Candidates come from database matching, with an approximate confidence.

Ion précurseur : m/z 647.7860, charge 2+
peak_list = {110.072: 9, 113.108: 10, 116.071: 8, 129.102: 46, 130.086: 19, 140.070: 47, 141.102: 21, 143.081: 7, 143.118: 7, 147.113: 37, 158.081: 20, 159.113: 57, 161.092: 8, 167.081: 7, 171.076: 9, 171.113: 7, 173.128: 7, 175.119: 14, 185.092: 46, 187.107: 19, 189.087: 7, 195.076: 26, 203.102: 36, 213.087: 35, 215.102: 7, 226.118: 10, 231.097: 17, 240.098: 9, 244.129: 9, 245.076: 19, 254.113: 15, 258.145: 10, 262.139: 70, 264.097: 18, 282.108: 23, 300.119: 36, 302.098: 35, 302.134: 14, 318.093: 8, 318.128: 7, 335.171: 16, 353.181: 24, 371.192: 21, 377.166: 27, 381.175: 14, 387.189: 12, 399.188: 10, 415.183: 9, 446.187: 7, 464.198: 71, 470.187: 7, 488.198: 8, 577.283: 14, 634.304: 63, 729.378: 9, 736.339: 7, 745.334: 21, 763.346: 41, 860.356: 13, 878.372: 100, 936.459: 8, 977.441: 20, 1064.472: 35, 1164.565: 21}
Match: ETSVDEGLSDDK, probability 0.99
Formula: C51H83N13O26 | Theoretical neutral mass: 1293.5572 Da | Bond coverage: 10 of 11 | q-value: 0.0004 | Order not shown by the fragments: E1-T2
Matched peaks: y1-18 129.102, y1-17 130.086, internal GL-28 143.118, y1 147.113, internal SV-28 159.113, internal TS-28 161.092, internal TS-18 171.076, internal GL 171.113, internal SV 187.107, internal TS 189.087, a2 203.102, b2-18 213.087, internal VD 215.102, b2 231.097, y2-18 244.129, internal DE 245.076, internal GLS 258.145, y2 262.139, b3-18 300.119, internal DEG 302.098, internal SVD 302.134, internal SDD 318.093, b3 318.128, y3 377.166, internal EGLS 387.189, b4-18 399.188, internal DEGL 415.183, y4-18 446.187, y4 464.198, y5 577.283, y6 634.304, y7-18 745.334, y7 763.346, y8-18 860.356, y8 878.372, y9 977.441, y10 1064.472

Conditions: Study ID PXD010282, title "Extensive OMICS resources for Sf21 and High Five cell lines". The study's record names Spodoptera frugiperda and Trichoplusia ni. Recorded for this sample: strain: Sf21; material: cells; extract: tryptic peptides, high pH reversed-phase prefractionated; method: MaxQuant Andromeda peak list, HCD FTMS. Enzymatic digestion was performed using trypsin. Multiply charged fragments may be listed at their singly charged m/z, since the data were charge-deconvoluted.